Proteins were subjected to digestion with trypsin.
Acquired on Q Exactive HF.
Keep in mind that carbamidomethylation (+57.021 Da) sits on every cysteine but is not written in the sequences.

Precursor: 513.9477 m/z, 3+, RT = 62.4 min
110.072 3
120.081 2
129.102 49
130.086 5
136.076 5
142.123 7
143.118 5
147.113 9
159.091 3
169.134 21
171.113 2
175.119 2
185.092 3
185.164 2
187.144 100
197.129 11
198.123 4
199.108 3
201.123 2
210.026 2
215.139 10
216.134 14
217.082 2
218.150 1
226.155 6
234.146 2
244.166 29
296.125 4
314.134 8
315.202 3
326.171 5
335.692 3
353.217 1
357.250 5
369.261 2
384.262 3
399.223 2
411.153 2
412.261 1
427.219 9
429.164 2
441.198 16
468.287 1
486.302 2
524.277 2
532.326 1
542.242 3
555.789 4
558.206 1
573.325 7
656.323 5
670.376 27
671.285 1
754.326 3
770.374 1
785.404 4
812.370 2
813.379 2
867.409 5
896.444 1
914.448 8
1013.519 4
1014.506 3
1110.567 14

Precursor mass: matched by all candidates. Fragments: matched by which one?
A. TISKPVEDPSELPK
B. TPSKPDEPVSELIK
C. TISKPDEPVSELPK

The answer is A. b and y ions matched in the spectrum: 12 for A, 3 for B and 9 for C.

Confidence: almost certain
What each peak is:
- 147.11: y1
- 244.17: y2
- 357.25: y3
- 573.33: y5
- 670.38: y6
- 335.69: y6++
- 785.40: y7
- 914.45: y8
- 1013.52: y9
- 1110.57: y10
- 555.79: y10++
- 215.14: b2
- 129.10: y1-H2O
- 130.09: y1-NH3
- 226.16: y2-H2O
- 468.29: y4-H2O
- 896.44: y8-H2O
- 197.13: b2-H2O
- 427.22: b8-NH3++
- 187.14: a2
- 185.09: int. PS
- 198.12: int. SK-H2O
- 201.12: int. IS
- 216.13: int. SK
- 217.08: int. SE
- 296.13: int. PSE-H2O
- 314.13: int. PSE
- 326.17: int. PVE
- 429.16: int. EDPS
- 441.20: int. PVED